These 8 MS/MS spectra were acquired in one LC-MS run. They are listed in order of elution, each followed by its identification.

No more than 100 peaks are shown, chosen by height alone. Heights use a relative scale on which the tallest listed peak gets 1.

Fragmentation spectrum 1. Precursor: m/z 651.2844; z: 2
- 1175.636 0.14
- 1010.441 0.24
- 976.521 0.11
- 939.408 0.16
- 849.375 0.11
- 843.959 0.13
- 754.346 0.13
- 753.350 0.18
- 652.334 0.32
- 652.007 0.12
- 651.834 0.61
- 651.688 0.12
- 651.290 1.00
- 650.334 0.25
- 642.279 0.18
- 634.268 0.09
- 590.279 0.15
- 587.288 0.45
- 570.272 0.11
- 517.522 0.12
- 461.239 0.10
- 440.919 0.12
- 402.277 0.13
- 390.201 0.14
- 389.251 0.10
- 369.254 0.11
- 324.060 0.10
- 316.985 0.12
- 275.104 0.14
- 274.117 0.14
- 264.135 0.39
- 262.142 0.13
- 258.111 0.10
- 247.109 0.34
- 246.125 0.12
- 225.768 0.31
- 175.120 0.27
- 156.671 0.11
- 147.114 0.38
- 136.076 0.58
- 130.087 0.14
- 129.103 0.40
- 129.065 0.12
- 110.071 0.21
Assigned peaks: 129.07 = internal AG, 129.10 = y1-H2O, 130.09 = y1-NH3, 136.08 = Imm-Y, 147.11 = y1, 258.11 = internal AGE, 262.14 = y2, 264.14 = a2, 274.12 = b2-H2O, 275.10 = b2-NH3, 390.20 = y3, 461.24 = y4, 590.28 = y5, 642.28 = prec-H2O++, 651.29 = prec++, 753.35 = y6, 939.41 = y8, 1010.44 = y9
Candidates:
- QYAGEYEAQDK - very strong, 99%
Monoisotopic mass: 1300.5572 Da
Precursor mass error: -2.2 ppm

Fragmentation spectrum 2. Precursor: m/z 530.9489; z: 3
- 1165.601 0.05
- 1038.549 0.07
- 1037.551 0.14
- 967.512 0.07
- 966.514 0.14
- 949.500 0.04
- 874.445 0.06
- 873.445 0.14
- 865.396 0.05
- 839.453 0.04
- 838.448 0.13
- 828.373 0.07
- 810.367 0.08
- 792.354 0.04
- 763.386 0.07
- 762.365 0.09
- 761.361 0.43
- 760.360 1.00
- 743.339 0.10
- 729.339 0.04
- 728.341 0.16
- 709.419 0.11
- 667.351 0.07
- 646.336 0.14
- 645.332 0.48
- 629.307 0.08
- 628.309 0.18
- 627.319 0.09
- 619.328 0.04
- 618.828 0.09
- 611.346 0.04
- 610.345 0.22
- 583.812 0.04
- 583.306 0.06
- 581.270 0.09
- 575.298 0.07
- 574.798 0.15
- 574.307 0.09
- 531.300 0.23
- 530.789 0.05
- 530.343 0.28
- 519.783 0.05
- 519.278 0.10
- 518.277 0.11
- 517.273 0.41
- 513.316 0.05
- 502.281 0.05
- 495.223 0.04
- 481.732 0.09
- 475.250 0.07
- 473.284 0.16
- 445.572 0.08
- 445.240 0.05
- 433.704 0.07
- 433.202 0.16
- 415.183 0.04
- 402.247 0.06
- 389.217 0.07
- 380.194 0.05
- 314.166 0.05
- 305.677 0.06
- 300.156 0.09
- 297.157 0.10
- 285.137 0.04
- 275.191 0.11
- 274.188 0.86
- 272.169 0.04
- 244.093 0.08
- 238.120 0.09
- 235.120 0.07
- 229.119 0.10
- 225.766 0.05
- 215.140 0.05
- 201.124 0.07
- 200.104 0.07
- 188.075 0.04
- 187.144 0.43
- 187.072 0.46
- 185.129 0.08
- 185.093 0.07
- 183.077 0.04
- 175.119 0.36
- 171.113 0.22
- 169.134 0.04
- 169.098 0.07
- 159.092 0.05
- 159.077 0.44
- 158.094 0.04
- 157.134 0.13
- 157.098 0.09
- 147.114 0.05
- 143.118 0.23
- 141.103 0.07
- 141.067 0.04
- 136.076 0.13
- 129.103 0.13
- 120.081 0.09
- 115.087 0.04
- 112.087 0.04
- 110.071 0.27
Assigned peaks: 110.07 = Imm-H, 112.09 = Imm-R-NH3, 143.12 = a2, 158.09 = y1-NH3, 171.11 = b2, 175.12 = y1, 297.16 = y5-NH3++, 305.68 = y5++, 402.25 = y3, 445.24 = y12+++, 445.57 = y12+++ isotope, 473.28 = y4, 475.25 = y8-NH3++, 574.31 = y10-H2O++, 574.80 = y10-NH3++, 575.30 = y10-NH3++ isotope, 583.31 = y10++, 583.81 = y10++ isotope, 610.35 = y5, 611.35 = y5 isotope, 618.83 = y11++, 619.33 = y11++ isotope, 667.35 = y12++, 709.42 = y6, 838.45 = y7, 839.45 = y7 isotope, 865.40 = b9-NH3, 949.50 = y8-NH3, 966.51 = y8, 967.51 = y8 isotope, 1037.55 = y9, 1038.55 = y9 isotope, 1165.60 = y10
Candidates:
- VASPAQAQEVHANLR - very strong, 99%
Monoisotopic mass: 1589.8274 Da
Precursor mass error: -1.6 ppm
Likely interfering peptide: DAIDQGADVR (2+), giving 187.07 = b2, 274.19 = y2, 300.16 = b3, 389.22 = y3, 415.18 = b4, 517.27 = y5, 645.33 = y6, 760.36 = y7, 873.45 = y8

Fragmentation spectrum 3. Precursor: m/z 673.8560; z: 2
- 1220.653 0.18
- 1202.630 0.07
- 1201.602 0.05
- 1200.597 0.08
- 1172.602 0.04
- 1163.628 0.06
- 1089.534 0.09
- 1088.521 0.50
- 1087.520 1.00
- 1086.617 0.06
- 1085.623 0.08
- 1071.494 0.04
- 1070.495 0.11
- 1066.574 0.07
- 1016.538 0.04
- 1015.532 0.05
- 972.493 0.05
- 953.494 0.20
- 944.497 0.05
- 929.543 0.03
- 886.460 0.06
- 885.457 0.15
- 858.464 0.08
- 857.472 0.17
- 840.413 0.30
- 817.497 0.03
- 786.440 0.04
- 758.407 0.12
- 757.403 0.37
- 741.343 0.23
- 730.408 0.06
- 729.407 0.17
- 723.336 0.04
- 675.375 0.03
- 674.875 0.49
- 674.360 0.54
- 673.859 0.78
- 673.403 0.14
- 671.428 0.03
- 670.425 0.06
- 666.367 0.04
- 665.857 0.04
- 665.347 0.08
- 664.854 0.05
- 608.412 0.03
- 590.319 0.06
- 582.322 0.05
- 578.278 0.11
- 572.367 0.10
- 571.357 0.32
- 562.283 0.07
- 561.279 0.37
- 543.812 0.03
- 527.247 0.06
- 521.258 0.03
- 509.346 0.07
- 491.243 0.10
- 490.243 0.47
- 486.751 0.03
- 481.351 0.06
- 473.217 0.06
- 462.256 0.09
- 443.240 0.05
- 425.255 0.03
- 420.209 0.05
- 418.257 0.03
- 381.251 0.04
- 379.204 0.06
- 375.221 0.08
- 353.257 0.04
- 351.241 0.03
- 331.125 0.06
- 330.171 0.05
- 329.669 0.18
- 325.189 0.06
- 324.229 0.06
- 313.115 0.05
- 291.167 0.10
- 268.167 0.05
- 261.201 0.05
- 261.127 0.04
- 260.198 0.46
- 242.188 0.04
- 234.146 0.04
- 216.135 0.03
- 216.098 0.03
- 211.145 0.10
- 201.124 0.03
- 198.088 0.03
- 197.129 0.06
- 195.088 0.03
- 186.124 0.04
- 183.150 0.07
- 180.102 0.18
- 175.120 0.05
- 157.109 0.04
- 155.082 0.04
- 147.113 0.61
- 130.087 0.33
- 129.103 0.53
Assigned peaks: 129.10 = y1-H2O, 130.09 = y1-NH3, 147.11 = y1, 197.13 = internal PV, 198.09 = internal QS-H2O, 216.10 = internal QS, 242.19 = y2-H2O, 260.20 = y2, 261.20 = y2 isotope, 268.17 = internal APV, 313.12 = internal QSD-H2O, 325.19 = internal PVQ, 329.67 = b6++, 330.17 = b6++ isotope, 331.13 = internal QSD, 375.22 = b3, 379.20 = b7++, 443.24 = b8++, 462.26 = y4, 473.22 = b4-NH3, 486.75 = b9++, 490.24 = b4, 491.24 = b4 isotope, 527.25 = internal PVQSD, 561.28 = b5, 562.28 = b5 isotope, 590.32 = y5, 664.85 = prec-H2O++, 665.35 = prec-NH3++, 673.86 = prec++, 674.36 = prec++ isotope, 729.41 = a7, 730.41 = a7 isotope, 757.40 = b7, 758.41 = b7 isotope, 786.44 = y7, 857.47 = y8, 885.46 = b8, 886.46 = b8 isotope, 944.50 = a9, 972.49 = b9, 1070.50 = b10-NH3, 1071.49 = b10-NH3 isotope, 1087.52 = b10, 1088.52 = b10 isotope, 1172.60 = y11-H2O, 1200.60 = b11, 1201.60 = b11 isotope
Candidates:
- RFADAPVQSDIK - very strong, 99%
Monoisotopic mass: 1345.6990 Da
Precursor mass error: -1.2 ppm

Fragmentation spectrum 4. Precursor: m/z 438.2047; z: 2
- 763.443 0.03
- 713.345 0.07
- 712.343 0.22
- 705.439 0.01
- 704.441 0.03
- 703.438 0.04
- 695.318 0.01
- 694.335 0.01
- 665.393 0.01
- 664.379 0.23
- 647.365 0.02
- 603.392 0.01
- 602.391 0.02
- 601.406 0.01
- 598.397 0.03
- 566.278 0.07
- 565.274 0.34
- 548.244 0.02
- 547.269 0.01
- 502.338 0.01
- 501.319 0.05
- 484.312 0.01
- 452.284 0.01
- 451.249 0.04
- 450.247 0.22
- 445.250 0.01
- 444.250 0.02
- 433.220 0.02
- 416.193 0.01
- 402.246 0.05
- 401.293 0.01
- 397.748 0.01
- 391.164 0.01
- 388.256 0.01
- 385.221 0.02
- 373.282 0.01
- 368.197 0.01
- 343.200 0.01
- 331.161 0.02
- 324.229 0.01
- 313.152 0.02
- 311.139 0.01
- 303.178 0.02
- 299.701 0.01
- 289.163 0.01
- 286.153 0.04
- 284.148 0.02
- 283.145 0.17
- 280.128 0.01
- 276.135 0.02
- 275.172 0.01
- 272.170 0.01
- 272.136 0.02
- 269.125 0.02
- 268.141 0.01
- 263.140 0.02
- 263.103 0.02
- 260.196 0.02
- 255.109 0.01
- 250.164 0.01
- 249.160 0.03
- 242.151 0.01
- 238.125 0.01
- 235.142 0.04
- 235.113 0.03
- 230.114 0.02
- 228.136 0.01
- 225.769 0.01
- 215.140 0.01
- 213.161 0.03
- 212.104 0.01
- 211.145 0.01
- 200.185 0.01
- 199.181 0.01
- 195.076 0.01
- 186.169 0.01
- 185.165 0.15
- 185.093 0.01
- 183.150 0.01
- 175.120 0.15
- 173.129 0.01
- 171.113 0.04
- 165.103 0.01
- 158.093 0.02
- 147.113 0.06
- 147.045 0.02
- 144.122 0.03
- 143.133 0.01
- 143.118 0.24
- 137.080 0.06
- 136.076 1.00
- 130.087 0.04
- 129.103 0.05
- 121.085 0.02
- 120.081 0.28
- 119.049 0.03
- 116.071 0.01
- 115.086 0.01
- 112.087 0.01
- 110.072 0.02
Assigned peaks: 112.09 = Imm-R-NH3, 120.08 = Imm-F, 121.09 = Imm-F isotope, 136.08 = Imm-Y, 137.08 = Imm-Y isotope, 158.09 = y1-NH3, 175.12 = y1, 263.10 = internal FD, 276.14 = internal FAG, 286.15 = y3-NH3, 303.18 = y3, 311.14 = b2, 391.16 = internal DFAG, 433.22 = y4-NH3, 450.25 = y4, 451.25 = y4 isotope, 547.27 = y5-H2O, 548.24 = y5-NH3, 565.27 = y5, 566.28 = y5 isotope, 694.34 = y6-H2O, 695.32 = y6-NH3, 712.34 = y6, 713.35 = y6 isotope
Candidates:
- YFDFAGR - very strong, 98%
Monoisotopic mass: 874.3974 Da
Precursor mass error: -2.9 ppm
Source protein: HECT-type E3 ubiquitin transferase (LOC123150907, A0A3B6RHQ7)

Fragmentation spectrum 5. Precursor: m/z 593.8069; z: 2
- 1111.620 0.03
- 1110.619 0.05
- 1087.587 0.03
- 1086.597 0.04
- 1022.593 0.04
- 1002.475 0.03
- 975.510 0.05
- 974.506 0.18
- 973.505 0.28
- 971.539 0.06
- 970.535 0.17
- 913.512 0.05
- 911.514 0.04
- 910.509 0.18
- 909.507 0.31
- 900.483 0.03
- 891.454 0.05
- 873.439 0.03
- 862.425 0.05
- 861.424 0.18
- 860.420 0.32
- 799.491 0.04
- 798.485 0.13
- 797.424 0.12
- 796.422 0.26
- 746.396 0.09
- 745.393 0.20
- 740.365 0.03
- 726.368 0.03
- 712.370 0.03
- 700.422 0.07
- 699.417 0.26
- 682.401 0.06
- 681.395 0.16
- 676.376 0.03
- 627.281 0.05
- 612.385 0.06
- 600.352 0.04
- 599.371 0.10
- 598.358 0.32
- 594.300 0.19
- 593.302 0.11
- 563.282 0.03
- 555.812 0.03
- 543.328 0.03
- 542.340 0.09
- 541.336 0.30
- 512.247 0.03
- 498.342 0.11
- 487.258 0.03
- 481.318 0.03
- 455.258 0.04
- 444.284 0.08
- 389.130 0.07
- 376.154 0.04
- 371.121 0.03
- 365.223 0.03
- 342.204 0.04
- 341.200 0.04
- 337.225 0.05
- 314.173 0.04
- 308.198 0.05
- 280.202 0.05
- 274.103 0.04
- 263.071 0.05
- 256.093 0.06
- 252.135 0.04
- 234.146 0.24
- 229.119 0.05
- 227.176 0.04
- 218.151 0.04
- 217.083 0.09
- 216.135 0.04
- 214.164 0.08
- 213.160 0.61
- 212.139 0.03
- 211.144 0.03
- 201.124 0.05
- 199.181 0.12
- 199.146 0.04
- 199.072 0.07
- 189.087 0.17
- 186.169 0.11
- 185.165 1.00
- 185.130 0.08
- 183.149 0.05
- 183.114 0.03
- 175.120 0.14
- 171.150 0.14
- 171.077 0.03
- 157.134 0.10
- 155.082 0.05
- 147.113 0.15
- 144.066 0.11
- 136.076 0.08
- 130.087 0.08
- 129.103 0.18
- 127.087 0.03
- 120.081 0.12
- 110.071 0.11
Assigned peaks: 120.08 = Imm-F, 129.10 = y1-H2O, 130.09 = y1-NH3, 147.11 = y1, 157.13 = a2, 185.13 = b2, 314.17 = b3, 726.37 = y6, 873.44 = y7, 1002.48 = y8
Candidates:
- IAEFTTTFEK - strong, 90%
Monoisotopic mass: 1185.5918 Da
Precursor mass error: +6.3 ppm

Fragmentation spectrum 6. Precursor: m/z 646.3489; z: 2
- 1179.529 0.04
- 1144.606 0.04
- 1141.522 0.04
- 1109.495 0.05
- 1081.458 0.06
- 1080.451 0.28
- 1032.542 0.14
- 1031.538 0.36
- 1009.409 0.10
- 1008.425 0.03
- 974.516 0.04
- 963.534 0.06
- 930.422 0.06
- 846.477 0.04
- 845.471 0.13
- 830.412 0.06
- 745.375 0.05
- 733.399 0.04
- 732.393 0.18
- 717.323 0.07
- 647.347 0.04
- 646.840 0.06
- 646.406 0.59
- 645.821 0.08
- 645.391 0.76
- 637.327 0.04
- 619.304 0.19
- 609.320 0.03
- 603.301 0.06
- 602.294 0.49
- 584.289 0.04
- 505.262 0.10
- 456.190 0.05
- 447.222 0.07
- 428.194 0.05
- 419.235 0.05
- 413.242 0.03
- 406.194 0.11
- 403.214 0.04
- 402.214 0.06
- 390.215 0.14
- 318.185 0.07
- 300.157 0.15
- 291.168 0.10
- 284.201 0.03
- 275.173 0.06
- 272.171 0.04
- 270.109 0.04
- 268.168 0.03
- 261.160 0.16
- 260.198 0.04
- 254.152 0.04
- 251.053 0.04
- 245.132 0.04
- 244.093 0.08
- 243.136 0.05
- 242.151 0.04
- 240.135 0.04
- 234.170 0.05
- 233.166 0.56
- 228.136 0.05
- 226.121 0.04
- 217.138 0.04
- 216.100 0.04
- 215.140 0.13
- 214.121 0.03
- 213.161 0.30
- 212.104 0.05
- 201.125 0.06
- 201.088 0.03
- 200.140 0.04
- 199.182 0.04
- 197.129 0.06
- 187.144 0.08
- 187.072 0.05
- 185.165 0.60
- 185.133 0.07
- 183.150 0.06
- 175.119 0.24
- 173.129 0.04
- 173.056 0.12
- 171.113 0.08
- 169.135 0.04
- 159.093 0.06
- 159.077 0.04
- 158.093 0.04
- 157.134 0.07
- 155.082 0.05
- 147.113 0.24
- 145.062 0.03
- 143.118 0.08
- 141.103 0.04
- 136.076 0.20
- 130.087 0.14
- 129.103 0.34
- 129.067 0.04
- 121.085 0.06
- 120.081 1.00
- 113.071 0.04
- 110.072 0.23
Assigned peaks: 120.08 = Imm-F, 121.09 = Imm-F isotope, 129.10 = y1-H2O, 130.09 = y1-NH3, 147.11 = y1, 233.17 = a2, 234.17 = a2 isotope, 261.16 = b2, 291.17 = y3, 300.16 = internal LGE, 318.19 = b3, 406.19 = y4, 413.24 = internal LGEI, 447.22 = b4, 505.26 = y5, 619.30 = y6, 732.39 = y7, 733.40 = y7 isotope, 845.47 = y8, 846.48 = y8 isotope, 974.52 = y9, 1031.54 = y10, 1032.54 = y10 isotope, 1144.61 = y11
Candidates:
- FLGEIINVDGSK - very strong, 99%
Monoisotopic mass: 1290.6820 Da
Precursor mass error: +1.0 ppm
Source protein: Uncharacterized protein (LOC123138725, A0A3B6PQI1)

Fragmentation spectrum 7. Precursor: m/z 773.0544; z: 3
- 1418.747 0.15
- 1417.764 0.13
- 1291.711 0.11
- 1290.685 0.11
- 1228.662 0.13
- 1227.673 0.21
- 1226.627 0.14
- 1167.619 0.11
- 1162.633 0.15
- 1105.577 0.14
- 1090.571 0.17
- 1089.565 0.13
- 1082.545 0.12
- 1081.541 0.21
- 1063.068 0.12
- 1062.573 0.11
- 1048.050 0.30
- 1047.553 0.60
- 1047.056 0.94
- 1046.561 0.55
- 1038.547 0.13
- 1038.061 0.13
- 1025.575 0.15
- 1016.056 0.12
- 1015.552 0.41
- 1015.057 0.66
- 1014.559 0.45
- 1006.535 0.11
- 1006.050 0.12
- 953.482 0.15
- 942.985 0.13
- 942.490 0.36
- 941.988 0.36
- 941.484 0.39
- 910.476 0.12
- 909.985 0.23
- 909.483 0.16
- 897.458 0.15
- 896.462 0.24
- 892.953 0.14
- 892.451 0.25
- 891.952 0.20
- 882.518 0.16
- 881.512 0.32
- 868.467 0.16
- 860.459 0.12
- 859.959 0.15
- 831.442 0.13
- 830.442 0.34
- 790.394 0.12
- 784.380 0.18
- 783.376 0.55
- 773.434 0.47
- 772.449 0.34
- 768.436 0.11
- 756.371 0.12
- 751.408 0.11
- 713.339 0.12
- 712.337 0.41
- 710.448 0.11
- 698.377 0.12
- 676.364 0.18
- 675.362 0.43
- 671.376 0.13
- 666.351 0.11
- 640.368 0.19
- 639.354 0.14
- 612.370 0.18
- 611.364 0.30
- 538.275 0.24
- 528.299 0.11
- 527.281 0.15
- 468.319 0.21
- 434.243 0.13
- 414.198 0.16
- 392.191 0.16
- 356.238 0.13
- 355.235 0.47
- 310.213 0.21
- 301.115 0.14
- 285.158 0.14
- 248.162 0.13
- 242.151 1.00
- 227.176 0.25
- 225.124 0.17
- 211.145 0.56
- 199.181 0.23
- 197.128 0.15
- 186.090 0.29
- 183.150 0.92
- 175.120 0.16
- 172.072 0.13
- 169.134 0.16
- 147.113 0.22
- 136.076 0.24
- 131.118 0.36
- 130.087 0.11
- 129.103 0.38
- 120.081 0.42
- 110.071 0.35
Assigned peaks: 120.08 = Imm-F, 129.10 = y1-H2O, 130.09 = y1-NH3, 147.11 = y1, 248.16 = y2, 392.19 = b9++, 434.24 = y3, 712.34 = b8, 713.34 = b8 isotope, 783.38 = b9, 784.38 = b9 isotope, 830.44 = y7, 831.44 = y7 isotope, 868.47 = a10, 896.46 = b10, 897.46 = b10 isotope, 941.48 = y8-NH3, 942.49 = y8-NH3 isotope, 953.48 = b11, 1081.54 = b12, 1082.55 = b12 isotope, 1105.58 = y9
Candidates:
- RAPSGGADAIGQMFQGPELWTK - strong, 90%
Monoisotopic mass: 2316.1321 Da
Precursor mass error: +4.0 ppm
Likely interfering peptide: LQIILENGIPIVSNQVQHSIVDM(ox)RPQK (4+), giving 242.15 = b2, 355.24 = b3, 468.32 = b4, 675.36 = y5, 710.45 = b6, 790.39 = y6, 881.51 = b8, 1226.63 = y10

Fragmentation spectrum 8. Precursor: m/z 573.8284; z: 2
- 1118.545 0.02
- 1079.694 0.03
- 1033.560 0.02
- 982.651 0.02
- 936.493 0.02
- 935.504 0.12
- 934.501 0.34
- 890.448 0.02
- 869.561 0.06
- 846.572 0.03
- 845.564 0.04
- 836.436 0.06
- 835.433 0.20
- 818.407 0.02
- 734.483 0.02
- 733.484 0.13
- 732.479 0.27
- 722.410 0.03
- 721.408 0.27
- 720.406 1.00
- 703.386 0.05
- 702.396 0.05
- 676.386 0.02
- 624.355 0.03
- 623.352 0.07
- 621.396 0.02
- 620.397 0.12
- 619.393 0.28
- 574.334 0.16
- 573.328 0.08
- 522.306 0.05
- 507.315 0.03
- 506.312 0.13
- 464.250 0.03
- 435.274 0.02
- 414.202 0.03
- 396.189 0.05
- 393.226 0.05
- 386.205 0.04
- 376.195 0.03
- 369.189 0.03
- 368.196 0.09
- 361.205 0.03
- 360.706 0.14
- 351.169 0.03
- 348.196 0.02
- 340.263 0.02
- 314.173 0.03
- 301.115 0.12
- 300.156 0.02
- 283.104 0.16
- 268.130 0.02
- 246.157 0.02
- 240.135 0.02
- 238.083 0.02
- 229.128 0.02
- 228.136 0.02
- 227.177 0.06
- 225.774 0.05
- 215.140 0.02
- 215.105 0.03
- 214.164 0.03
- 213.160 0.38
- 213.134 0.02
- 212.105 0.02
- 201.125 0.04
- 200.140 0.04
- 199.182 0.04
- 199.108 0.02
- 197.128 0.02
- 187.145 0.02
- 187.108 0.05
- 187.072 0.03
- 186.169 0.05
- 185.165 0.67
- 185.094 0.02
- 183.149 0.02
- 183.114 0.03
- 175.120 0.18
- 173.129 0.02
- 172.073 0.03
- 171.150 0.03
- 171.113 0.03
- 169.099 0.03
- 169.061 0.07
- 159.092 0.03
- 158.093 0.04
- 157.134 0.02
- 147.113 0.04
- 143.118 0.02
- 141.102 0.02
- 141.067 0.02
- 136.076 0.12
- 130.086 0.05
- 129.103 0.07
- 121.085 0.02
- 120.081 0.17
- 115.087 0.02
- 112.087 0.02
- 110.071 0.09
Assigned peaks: 112.09 = Imm-R-NH3, 120.08 = Imm-F, 121.09 = Imm-F isotope, 158.09 = y1-NH3, 171.11 = internal PT-CO, 173.13 = internal SL-CO, 175.12 = y1, 183.11 = internal SL-H2O, 185.17 = a2, 186.17 = a2 isotope, 187.11 = internal VD-CO, 199.11 = internal PT, 201.13 = internal SL, 213.16 = b2, 214.16 = b2 isotope, 215.11 = internal VD, 314.17 = internal VVD, 348.20 = internal SLF, 360.71 = y6++, 361.21 = y6++ isotope, 435.27 = y3, 522.31 = y4, 623.35 = y5, 624.36 = y5 isotope, 702.40 = y6-H2O, 703.39 = y6-NH3, 720.41 = y6, 721.41 = y6 isotope, 722.41 = y6 2nd isotope, 818.41 = y7-NH3, 835.43 = y7, 836.44 = y7 isotope, 934.50 = y8, 935.50 = y8 isotope, 1033.56 = y9
Candidates:
- LVVDPTSLFR - very strong, 99%
Monoisotopic mass: 1145.6445 Da
Precursor mass error: -1.9 ppm

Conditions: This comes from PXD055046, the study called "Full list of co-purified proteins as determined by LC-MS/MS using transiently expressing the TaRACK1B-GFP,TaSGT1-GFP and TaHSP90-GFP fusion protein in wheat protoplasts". The analysed material came from Triticum aestivum. Experimental condition: material: protoplasts; genotype: transient expression of TaSGT1-GFP; treatment: bait TaSGT1-GFP; time: 16 h after transfection; extract: immunoprecipitation eluate. Proteins were cut into peptides with trypsin. Fragmented using HCD.